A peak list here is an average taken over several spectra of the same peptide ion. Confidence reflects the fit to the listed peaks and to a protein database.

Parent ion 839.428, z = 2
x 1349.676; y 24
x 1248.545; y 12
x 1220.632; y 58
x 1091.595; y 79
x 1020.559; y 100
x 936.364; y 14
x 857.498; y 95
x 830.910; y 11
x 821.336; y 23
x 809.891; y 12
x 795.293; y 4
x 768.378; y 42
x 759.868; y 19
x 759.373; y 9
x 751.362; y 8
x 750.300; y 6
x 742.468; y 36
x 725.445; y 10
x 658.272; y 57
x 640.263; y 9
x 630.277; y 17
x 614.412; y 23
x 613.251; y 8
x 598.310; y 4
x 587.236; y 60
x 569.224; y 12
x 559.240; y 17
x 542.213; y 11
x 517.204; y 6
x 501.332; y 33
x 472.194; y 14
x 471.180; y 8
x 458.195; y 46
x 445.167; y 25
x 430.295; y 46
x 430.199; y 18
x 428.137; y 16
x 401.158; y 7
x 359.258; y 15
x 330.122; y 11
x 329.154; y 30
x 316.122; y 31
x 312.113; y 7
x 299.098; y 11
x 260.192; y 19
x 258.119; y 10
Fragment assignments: 1020.559 -> y9+, 857.498 -> y8+, 1091.595 -> y10+, 587.236 -> b5+, 1220.632 -> y11+, 658.272 -> b6+, 430.295 -> y4+, 458.195 -> b4+, 768.378 -> y13++, 742.468 -> y7+, 501.332 -> y5+, 316.122 -> int WE, 329.154 -> b3+, 445.167 -> int WEE, 1349.676 -> y12+, 614.412 -> y6+, 821.336 -> b7+, 260.192 -> y2+, 759.868 -> y13-NH3++, 430.199 -> a4+, 630.277 -> a6+, 559.240 -> a5+, 359.258 -> y3+, 936.364 -> b8+, 569.224 -> b5-H2O+, 1248.545 -> b11+, 830.910 -> parent-NH3++, 330.122 -> int EEA, 725.445 -> y7-NH3+, 258.119 -> int AW, 640.263 -> b6-H2O+, 759.373 -> y13-H2O++, 312.113 -> int EEA-H2O
Best hit: AAWEEAYDQLAAVIK (confidence 0.99)
Mods: none
Chemical formula: C77H116N18O24
Calculated mass: 1676.8410 Da
Backbone bonds with an ion: 12 of 14

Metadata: Sample organism: Zea mays. Frag. method: CID.